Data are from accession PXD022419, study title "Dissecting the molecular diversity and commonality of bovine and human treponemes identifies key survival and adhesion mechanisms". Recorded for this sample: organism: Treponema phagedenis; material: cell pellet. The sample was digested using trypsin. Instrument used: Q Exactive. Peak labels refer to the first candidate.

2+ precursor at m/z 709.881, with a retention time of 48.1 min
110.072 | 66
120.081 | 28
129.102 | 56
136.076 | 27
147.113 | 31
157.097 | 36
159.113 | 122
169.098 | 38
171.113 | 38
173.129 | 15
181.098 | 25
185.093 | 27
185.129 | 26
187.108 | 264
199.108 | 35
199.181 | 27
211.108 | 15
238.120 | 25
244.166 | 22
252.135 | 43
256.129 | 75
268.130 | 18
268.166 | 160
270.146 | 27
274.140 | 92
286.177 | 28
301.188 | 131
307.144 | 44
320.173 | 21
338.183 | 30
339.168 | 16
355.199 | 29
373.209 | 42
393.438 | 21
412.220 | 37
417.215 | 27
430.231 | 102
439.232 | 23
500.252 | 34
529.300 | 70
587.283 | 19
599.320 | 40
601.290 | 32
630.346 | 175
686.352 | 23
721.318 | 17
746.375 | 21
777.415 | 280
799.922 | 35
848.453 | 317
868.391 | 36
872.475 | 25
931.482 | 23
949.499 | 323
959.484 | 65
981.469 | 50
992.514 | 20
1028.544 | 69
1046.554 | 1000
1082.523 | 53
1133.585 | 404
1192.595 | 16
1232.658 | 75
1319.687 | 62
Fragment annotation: 147.113 y1 | 244.166 y2 | 301.188 y3 | 430.231 y4 | 529.300 y5 | 630.346 y6 | 777.415 y7 | 848.453 y8 | 949.499 y9 | 1046.554 y10 | 1133.585 y11 | 1232.658 y12 | 1319.687 y13 | 187.108 b2 | 286.177 b3 | 373.209 b4 | 129.102 y1-H2O | 412.220 y4-H2O | 931.482 y9-H2O | 1028.544 y10-H2O | 169.098 b2-H2O | 268.166 b3-H2O | 355.199 b4-H2O | 159.113 a2 | 157.097 int(SP-CO) | 171.113 int(PT-CO) | 181.098 int(PT-H2O) | 185.093 int(SP) | 199.108 int(PT) | 252.135 int(PTA-H2O) | 256.129 int(SVS-H2O) | 270.146 int(PTA) | 274.140 int(SVS) | 417.215 int(PTAF) | 120.081 immonium F
What it could be:
1. VSVSPTAFTVEGPK, 99%
Calculated monoisotopic mass: 1417.7453 Da | Matched intensity: 83% | Cleavages seen: 13 of 13 | Source protein: Large ribosomal subunit protein uL6 (rplF, A0A0B7H039) | Order not fixed by the main ion series: none